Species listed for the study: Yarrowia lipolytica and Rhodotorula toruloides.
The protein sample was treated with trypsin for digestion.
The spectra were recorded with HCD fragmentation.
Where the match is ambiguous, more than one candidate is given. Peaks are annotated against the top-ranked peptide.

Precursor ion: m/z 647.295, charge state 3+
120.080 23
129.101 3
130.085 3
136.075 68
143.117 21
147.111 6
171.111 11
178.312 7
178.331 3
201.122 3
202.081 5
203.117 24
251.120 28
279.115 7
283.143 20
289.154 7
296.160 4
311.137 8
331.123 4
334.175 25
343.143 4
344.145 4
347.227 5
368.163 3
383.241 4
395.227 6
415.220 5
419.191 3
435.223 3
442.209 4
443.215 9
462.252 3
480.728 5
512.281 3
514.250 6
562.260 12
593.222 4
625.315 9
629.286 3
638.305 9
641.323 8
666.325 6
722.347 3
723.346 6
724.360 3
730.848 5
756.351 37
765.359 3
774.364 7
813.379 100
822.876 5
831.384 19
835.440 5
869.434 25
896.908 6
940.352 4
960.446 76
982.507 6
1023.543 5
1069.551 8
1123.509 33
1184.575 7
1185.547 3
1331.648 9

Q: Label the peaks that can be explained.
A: 147.111 (y1 +K), 383.241 (y3 +HV), 512.281 (y4 +E), 641.323 (y5 +E), 756.351 (y6 +D), 869.434 (y7 +L), 435.223 (y7^2+), 982.507 (y8 +L), 1069.551 (y9 +S), 1184.575 (y10 +D), 1331.648 (y11 +F), 666.325 (y11^2+), 730.848 (y12^2+ +E), 774.364 (y13^2+ +S), 831.384 (y14^2+ +N), 896.908 (y15^2+ +M), 279.115 (b2 +FM), 129.101 (y1-H2O), 130.085 (y1-NH3), 765.359 (y13-H2O^2+), 822.876 (y14-NH3^2+), 940.352 (b8-H2O), 251.120 (a2), 331.123 (internal NSE), 120.080 (imm F)

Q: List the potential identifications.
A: FMNSEFDSLLDEEHVK (0.99)

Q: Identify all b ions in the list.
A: b2.

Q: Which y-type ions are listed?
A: y1, y3, y4, y5, y6, y7, y8, y9, y10, y11, y12, y13, y14 and y15.

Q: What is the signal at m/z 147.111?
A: It is y1 at m/z 147.111: the last residue (K), charge 1+.

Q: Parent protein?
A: Glutathione-S-transferase (FGENESH: predicted gene_18.41, A0A0K3CPH2, Rhodotorula toruloides), residues 176 to 191.